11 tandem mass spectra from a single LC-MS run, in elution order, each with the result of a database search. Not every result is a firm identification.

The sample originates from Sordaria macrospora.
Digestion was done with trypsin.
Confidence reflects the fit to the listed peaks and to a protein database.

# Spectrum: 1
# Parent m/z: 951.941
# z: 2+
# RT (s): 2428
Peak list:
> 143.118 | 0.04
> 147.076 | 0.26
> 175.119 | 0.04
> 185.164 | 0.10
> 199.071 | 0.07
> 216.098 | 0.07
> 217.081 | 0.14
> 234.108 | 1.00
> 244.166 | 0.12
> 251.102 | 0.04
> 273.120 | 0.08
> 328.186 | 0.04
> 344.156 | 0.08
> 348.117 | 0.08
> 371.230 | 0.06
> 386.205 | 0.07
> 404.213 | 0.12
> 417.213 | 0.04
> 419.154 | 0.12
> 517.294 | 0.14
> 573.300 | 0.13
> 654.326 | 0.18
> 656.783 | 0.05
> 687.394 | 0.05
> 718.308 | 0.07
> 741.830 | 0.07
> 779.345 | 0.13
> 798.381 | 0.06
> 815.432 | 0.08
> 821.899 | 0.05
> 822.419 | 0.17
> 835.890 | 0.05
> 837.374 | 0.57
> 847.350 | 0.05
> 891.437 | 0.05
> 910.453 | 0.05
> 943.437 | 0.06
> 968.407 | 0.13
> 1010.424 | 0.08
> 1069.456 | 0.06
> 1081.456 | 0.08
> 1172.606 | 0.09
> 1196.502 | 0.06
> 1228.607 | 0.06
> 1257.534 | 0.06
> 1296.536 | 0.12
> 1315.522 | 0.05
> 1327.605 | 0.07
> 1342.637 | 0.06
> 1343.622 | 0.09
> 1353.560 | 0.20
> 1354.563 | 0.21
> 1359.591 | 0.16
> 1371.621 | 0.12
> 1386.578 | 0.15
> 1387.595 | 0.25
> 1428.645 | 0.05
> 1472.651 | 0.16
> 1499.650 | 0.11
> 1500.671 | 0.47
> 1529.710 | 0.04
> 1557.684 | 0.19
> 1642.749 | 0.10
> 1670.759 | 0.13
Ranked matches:
* TGNAGPRPAC[Glutathione]GVIGISQ, probability 0.85
* another sequence or form, probability 0.15
Marked peaks: 147.076 [y1], 216.098 [y2-H2O], 217.081 [y2-NH3], 234.108 [y2], 273.120 [b3], 344.156 [b4], 371.230 [internal IGIS], 386.205 [y4-H2O], 404.213 [y4], 517.294 [y5], 654.326 [b7], 741.830 [b13-NH3^2+], 822.419 [b9], 943.437 [prec-NH3^2+], 1081.456 [y8], 1386.578 [b12], 1499.650 [b13]

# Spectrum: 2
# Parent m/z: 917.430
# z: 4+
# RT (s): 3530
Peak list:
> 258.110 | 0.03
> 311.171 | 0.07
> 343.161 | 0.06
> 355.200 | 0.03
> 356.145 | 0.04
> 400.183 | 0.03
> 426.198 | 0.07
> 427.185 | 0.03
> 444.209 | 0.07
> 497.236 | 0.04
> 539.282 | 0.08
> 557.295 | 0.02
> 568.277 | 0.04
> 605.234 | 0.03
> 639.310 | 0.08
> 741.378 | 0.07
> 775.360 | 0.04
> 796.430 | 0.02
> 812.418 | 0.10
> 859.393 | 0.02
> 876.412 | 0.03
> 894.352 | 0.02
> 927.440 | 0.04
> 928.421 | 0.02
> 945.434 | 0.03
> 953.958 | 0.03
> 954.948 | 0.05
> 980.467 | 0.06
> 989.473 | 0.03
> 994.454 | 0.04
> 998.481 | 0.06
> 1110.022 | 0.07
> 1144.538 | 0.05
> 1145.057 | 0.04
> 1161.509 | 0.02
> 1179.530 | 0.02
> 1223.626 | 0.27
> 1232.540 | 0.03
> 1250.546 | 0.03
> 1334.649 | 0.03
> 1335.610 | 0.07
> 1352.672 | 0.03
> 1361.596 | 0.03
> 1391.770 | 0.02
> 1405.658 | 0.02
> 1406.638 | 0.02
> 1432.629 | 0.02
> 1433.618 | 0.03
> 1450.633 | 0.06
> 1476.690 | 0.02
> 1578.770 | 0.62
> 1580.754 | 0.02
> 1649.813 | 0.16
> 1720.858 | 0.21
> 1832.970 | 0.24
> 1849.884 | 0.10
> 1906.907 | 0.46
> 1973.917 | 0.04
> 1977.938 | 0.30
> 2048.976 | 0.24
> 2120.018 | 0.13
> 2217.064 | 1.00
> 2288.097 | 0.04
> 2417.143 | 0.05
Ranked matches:
* DNLTLW[Dioxidation]TSSEAEAPAAAGEAAPEEPKADAPAAEEPK, probability 0.90
Marked peaks: 258.110 [internal AGE], 311.171 [internal APAA], 343.161 [b3], 355.200 [y3-H2O], 356.145 [internal PEE], 426.198 [b4-H2O], 427.185 [b4-NH3], 444.209 [b4], 497.236 [internal PAAAGE], 539.282 [b5-H2O], 557.295 [b5], 741.378 [y7], 775.360 [b6], 812.418 [y8], 859.393 [b7-NH3], 876.412 [b7], 927.440 [y9], 945.434 [b8-H2O], 953.958 [y19^2+], 980.467 [y10-H2O], 989.473 [y20^2+], 998.481 [y10], 1161.509 [b10-H2O], 1179.530 [b10], 1223.626 [y12], 1232.540 [b11-H2O], 1250.546 [b11], 1334.649 [y13-H2O], 1352.672 [y13], 1361.596 [b12-H2O], 1432.629 [b13-H2O], 1433.618 [b13-NH3], 1450.633 [b13], 1578.770 [y15], 1649.813 [y16], 1720.858 [y17], 1849.884 [y18], 1906.907 [y19], 1977.938 [y20], 2048.976 [y21], 2120.018 [y22], 2217.064 [y23], 2288.097 [y24], 2417.143 [y25]

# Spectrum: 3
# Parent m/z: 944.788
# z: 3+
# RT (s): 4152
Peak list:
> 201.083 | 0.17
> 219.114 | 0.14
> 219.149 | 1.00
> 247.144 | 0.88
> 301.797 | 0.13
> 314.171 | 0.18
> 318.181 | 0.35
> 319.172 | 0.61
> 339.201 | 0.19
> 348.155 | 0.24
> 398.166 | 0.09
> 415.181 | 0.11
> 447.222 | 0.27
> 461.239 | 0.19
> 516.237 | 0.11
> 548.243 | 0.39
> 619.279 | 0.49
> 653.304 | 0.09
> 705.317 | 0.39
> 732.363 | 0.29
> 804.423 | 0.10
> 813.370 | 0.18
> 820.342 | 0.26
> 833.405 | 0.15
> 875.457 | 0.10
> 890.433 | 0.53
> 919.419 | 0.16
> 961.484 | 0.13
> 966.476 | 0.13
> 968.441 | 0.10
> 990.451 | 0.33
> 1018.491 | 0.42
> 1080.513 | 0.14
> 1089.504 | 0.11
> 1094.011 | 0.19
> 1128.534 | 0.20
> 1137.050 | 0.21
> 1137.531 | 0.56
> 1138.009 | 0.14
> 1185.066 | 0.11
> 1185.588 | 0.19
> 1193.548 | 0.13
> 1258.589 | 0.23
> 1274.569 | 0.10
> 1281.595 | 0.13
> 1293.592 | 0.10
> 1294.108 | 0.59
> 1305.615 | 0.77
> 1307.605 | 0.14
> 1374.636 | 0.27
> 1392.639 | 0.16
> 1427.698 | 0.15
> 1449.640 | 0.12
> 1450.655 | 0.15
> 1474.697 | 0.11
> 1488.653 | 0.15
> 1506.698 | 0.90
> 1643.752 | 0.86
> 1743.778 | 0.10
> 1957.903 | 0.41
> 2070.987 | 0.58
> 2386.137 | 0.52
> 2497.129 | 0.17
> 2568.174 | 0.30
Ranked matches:
* VFAELSDLSQVHGGSPW[Trp->Kynurenin]GAGTLAGGDGSR, probability 0.90
Marked peaks: 219.114 [internal FA], 219.149 [a2], 247.144 [b2], 314.171 [internal AEL], 318.181 [b3], 319.172 [y3], 348.155 [internal FAE], 447.222 [b4], 461.239 [internal FAEL], 548.243 [y6], 619.279 [y7], 653.304 [y14^2+], 732.363 [y8], 813.370 [y18-H2O^2+], 833.405 [y9], 875.457 [b8], 890.433 [y10], 961.484 [y11], 1018.491 [y12], 1185.066 [y25-NH3^2+], 1305.615 [y14], 1374.636 [y15-H2O], 1392.639 [y15], 1506.698 [y17], 1643.752 [y18], 1957.903 [y21], 2070.987 [y22], 2386.137 [y25], 2497.129 [b26-NH3], 2568.174 [y27-H2O]

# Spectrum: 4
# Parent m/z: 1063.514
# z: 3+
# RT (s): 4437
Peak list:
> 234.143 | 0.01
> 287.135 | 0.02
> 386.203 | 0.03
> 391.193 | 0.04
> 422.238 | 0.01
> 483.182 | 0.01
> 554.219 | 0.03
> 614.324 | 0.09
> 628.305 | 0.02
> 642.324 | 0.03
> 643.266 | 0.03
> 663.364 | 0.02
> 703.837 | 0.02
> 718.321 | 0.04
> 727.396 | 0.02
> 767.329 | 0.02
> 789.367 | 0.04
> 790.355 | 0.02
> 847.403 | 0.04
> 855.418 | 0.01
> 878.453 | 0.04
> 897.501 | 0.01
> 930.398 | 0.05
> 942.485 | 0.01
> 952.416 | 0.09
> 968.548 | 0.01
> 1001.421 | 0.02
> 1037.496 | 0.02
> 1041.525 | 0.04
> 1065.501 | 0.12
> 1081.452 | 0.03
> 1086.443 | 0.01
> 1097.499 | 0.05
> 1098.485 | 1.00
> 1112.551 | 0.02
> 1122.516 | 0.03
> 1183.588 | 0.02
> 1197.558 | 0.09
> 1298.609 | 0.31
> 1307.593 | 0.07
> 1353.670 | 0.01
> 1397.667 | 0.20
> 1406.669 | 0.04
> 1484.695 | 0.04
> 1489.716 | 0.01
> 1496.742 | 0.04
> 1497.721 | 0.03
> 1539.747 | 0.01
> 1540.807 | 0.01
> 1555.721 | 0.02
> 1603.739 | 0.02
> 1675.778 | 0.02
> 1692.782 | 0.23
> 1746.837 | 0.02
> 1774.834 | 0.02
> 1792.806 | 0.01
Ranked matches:
* MRETAEAYLGGQVTNAVVTVPAYFNDSQ[Deamidated]R, probability 0.90
* MRETAEAYLGGQVTNAVVTVPAYFN[Deamidated]DSQR, probability 0.10
The site of the modification is ambiguous.
Marked peaks for the first candidate: 287.135 [y2-NH3], 386.203 [internal GQVT], 391.193 [y3], 703.837 [b13^2+], 718.321 [b6], 767.329 [y6], 789.367 [b7], 930.398 [y7], 952.416 [b8], 1001.421 [y8], 1065.501 [b9], 1081.452 [y9-NH3], 1098.485 [y9], 1122.516 [b10], 1197.558 [y10], 1298.609 [y11], 1307.593 [b12], 1397.667 [y12], 1406.669 [b13], 1489.716 [b14-H2O], 1496.742 [y13], 1603.739 [b15-H2O], 1675.778 [b16-NH3], 1692.782 [b16], 1774.834 [b17-NH3]

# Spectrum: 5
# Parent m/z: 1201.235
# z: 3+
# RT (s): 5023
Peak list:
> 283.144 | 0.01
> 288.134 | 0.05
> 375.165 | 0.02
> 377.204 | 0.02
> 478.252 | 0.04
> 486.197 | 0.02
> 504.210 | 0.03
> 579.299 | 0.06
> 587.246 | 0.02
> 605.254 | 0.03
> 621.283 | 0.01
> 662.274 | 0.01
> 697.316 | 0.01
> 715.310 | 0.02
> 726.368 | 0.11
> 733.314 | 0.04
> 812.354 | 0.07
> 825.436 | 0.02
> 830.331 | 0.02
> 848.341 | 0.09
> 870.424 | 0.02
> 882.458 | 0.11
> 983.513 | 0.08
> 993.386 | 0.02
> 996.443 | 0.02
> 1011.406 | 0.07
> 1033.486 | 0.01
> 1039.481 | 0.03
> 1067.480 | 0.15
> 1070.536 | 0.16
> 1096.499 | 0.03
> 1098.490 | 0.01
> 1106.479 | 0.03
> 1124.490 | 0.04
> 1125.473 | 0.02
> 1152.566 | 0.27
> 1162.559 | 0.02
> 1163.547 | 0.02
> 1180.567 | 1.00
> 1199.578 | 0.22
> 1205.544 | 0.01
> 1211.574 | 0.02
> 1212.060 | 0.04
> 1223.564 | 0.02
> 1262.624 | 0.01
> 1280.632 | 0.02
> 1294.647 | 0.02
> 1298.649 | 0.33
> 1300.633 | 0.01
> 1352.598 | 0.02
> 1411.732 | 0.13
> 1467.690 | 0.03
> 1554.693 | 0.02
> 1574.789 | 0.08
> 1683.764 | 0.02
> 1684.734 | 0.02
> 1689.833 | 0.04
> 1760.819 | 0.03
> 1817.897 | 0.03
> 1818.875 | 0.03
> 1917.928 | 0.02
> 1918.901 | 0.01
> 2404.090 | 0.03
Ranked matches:
* FYTERDPSAIPW[Trp->Kynurenin]SETGADYIVESTGVFTTTEK, probability 0.85
* another sequence or form, probability 0.15
Marked peaks: 283.144 [a2], 288.134 [internal PW[Trp->Kynurenin]], 375.165 [internal PW[Trp->Kynurenin]S], 377.204 [y3], 478.252 [y4], 504.210 [internal PW[Trp->Kynurenin]SE], 579.299 [y5], 605.254 [internal PW[Trp->Kynurenin]SET], 662.274 [internal PW[Trp->Kynurenin]SETG], 726.368 [y6], 812.354 [b6], 825.436 [y7], 882.458 [y8], 983.513 [y9], 996.443 [b8], 1039.481 [a9], 1067.480 [b9], 1070.536 [y10], 1152.566 [a10], 1162.559 [b10-H2O], 1163.547 [b10-NH3], 1180.567 [b10], 1199.578 [y11], 1211.574 [y22^2+], 1280.632 [y12-H2O], 1298.649 [y12], 1411.732 [y13], 1467.690 [b12], 1574.789 [y14], 1683.764 [b14], 1689.833 [y15], 1817.897 [y17]

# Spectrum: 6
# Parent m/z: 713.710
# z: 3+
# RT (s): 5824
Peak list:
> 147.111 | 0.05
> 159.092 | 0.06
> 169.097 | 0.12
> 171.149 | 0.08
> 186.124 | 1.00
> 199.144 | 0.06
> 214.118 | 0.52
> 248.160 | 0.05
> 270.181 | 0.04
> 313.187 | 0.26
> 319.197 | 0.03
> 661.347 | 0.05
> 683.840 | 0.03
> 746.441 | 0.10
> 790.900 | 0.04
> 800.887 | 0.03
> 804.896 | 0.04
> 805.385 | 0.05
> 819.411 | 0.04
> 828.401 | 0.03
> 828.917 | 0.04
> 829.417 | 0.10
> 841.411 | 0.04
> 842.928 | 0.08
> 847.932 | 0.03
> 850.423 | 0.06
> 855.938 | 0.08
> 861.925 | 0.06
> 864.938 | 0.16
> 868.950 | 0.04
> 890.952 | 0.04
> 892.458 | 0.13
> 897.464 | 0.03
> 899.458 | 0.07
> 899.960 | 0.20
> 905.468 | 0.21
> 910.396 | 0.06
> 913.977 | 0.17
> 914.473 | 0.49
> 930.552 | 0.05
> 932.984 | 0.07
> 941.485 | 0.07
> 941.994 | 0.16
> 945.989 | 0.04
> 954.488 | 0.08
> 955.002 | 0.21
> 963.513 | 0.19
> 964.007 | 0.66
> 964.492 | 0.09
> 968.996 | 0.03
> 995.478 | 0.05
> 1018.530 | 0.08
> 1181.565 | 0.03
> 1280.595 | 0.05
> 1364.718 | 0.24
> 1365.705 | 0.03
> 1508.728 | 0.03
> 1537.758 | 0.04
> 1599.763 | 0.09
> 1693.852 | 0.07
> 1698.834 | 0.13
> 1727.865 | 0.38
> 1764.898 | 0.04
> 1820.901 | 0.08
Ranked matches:
* NVVVAYEPIWAIGTGLVATK plus a calcium ion in place of two protons (+37.947 Da), site not determined, probability 0.90
Marked peaks: 147.111 [y1], 159.092 [W immonium], 171.149 [internal VV-CO], 186.124 [a2], 199.144 [internal VV], 214.118 [b2], 248.160 [y2], 270.181 [internal VVA], 313.187 [b3], 319.197 [y3], 746.441 [y8], 828.917 [y15^2+], 910.396 [b8], 913.977 [y17^2+], 930.552 [y10], 963.513 [y18^2+], 1280.595 [b11], 1727.865 [y16]

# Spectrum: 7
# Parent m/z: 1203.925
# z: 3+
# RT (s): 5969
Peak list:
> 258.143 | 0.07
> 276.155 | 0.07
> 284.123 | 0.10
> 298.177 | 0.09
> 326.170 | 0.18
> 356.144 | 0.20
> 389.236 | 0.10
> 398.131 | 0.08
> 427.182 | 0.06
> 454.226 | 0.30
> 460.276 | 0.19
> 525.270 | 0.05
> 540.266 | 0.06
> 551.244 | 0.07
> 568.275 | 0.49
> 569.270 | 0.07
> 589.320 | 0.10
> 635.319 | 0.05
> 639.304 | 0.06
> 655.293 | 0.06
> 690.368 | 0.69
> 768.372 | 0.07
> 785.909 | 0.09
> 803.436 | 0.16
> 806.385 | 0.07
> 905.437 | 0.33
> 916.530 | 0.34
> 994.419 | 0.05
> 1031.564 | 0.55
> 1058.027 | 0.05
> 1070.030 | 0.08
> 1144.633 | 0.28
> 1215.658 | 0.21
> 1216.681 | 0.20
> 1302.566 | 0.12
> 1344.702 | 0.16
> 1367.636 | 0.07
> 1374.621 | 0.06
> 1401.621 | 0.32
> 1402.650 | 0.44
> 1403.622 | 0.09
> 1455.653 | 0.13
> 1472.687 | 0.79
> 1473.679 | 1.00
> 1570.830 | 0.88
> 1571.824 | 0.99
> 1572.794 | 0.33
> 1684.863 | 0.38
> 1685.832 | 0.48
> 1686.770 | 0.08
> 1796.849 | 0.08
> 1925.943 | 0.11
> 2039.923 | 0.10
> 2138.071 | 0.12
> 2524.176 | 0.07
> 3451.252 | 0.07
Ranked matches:
* KYGQSAGNVGD[Dehydrated]EGGVAPDIQNPEEALDLITEAIEK, probability 0.75
* KYGQSAGNVGDE[Dehydrated]GGVAPDIQNPEEALDLITEAIEK, probability 0.10
* another sequence or form, probability 0.15
The site of the modification is ambiguous.
Marked peaks for the first candidate: 258.143 [y2-H2O], 276.155 [y2], 284.123 [internal APD], 326.170 [internal PDI], 356.144 [internal PEE], 389.236 [y3], 427.182 [internal PEEA], 454.226 [internal PDIQ], 460.276 [y4], 540.266 [internal PEEAL], 568.275 [internal PDIQN], 589.320 [y5], 635.319 [b6], 655.293 [internal PEEALD], 690.368 [y6], 785.909 [y14^2+], 803.436 [y7], 806.385 [b8], 905.437 [b9], 916.530 [y8], 1031.564 [y9], 1144.633 [y10], 1302.566 [b14], 1344.702 [y12], 1401.621 [b15], 1455.653 [b16-NH3], 1472.687 [b16], 1473.679 [b16 isotope], 1570.830 [y14], 1571.824 [y14 isotope], 1684.863 [y15], 2039.923 [b21], 2138.071 [y19]

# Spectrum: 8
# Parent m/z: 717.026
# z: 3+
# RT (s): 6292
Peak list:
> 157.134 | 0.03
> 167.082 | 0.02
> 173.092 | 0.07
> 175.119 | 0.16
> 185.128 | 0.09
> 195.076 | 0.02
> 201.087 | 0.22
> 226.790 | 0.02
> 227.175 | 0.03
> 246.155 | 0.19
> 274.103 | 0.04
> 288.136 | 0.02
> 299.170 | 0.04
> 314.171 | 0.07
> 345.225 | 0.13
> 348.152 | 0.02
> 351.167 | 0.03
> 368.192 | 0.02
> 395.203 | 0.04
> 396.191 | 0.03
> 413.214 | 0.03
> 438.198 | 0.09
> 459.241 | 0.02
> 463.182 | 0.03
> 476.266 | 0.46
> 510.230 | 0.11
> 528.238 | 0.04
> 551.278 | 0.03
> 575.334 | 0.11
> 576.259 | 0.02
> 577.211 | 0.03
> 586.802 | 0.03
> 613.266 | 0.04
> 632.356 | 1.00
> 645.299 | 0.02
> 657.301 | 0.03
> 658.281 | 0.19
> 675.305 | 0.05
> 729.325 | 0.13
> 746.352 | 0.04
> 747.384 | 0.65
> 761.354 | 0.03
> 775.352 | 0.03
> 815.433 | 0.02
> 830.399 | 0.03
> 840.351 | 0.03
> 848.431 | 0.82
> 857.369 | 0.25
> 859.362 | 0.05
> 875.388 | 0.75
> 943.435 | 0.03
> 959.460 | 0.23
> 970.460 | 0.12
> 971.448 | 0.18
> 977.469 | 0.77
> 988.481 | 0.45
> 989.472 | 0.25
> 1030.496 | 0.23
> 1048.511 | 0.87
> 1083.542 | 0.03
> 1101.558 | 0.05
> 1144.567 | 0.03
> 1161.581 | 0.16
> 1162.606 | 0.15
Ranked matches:
* QGLNN[Deamidated]FAEILAETDGVMVAR, probability 0.98
Marked peaks: 157.134 [internal LA-CO], 173.092 [internal AE-CO], 175.119 [y1], 185.128 [internal LA], 201.087 [internal AE], 227.175 [internal IL], 246.155 [y2], 274.103 [internal TDG], 288.136 [internal GVM], 299.170 [b3], 314.171 [internal AEI], 345.225 [y3], 395.203 [b4-H2O], 396.191 [b4-NH3], 413.214 [b4], 459.241 [y4-NH3], 463.182 [internal N[Deamidated]FAE], 476.266 [y4], 510.230 [b5-H2O], 528.238 [b5], 575.334 [y5], 632.356 [y6], 657.301 [b6-H2O], 658.281 [b6-NH3], 675.305 [b6], 729.325 [b7-NH3], 746.352 [b7], 747.384 [y7], 848.431 [y8], 857.369 [b8-H2O], 875.388 [b8], 959.460 [y9-H2O], 970.460 [b9-H2O], 971.448 [b9-NH3], 977.469 [y9], 988.481 [b9], 1030.496 [y10-H2O], 1048.511 [y10], 1083.542 [b10-H2O], 1101.558 [b10], 1144.567 [y11-NH3], 1161.581 [y11]

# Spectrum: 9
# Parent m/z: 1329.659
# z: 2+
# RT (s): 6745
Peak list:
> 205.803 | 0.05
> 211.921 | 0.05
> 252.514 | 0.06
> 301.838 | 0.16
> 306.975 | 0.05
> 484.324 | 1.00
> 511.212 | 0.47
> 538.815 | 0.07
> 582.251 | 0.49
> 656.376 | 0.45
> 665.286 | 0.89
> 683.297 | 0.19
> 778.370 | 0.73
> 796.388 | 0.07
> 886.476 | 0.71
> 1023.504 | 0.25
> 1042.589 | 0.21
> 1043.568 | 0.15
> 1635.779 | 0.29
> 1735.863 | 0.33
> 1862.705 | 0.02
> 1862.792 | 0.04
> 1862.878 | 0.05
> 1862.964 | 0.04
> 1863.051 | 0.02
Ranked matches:
* IN[Ammonia-loss]GDQATIQVYEETAGVMVGDPVLR, probability 0.30
* INGDQ[Ammonia-loss]ATIQVYEETAGVMVGDPVLR, probability 0.05
* another sequence or form, probability 0.65
The site of the modification is ambiguous.
Marked peaks for the first candidate: 484.324 [y4], 511.212 [b5], 582.251 [b6], 656.376 [y6], 665.286 [b7-H2O], 683.297 [b7], 778.370 [b8-H2O], 796.388 [b8], 886.476 [y8], 1023.504 [b10], 1042.589 [y10], 1635.779 [y15], 1862.964 [y17]

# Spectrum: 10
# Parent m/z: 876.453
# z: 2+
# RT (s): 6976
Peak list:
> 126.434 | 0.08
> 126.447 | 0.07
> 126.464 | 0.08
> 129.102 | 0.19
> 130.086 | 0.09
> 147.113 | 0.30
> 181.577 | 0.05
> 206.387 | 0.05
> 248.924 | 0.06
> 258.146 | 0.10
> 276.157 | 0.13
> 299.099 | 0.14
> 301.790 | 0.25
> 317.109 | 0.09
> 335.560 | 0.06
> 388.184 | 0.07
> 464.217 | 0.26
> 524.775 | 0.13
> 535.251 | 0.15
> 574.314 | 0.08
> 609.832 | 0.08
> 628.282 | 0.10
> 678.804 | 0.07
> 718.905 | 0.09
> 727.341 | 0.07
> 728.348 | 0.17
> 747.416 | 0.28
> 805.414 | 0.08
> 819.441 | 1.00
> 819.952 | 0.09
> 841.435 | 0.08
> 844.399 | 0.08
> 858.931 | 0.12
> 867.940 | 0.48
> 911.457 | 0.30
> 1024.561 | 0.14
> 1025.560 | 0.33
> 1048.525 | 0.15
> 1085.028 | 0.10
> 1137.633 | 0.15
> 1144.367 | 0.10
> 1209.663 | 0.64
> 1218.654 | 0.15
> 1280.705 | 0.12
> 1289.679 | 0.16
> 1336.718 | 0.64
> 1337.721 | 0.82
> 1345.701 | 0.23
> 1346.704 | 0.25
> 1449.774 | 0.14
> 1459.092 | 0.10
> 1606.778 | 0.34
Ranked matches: none found

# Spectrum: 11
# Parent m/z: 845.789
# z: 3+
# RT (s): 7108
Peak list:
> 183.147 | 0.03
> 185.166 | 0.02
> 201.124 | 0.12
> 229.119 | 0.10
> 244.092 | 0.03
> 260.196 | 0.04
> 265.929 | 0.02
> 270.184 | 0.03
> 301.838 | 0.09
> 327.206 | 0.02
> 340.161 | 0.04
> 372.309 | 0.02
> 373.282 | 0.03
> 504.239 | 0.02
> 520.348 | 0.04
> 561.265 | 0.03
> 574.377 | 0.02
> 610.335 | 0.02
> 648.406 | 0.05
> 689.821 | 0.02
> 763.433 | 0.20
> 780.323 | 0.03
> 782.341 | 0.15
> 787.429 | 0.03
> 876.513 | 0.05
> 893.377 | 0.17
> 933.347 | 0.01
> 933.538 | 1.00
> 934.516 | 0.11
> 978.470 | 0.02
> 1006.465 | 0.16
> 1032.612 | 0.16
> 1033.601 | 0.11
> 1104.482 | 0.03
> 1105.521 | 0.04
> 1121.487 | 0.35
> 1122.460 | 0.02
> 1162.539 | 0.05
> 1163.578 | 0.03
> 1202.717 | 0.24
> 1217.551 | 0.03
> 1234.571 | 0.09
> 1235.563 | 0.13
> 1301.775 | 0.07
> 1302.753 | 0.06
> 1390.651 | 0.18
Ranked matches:
* VEPID[Dehydrated]DMPAGNIVGLVGIDQFLLK, probability 0.40
* VEPIDD[Dehydrated]MPAGNIVGLVGIDQFLLK, probability 0.40
* another sequence or form, probability 0.20
The site of the modification is ambiguous.
Marked peaks for the first candidate: 201.124 [a2], 229.119 [b2], 244.092 [internal DQ], 260.196 [y2], 340.161 [internal PAGN], 373.282 [y3], 520.348 [y4], 648.406 [y5], 763.433 [y6], 782.341 [b7], 876.513 [y7], 933.538 [y8], 934.516 [y18-NH3^2+], 1032.612 [y9], 1104.482 [b11-NH3], 1121.487 [b11], 1202.717 [y11], 1217.551 [b12-NH3], 1234.571 [b12], 1301.775 [y12], 1390.651 [b14]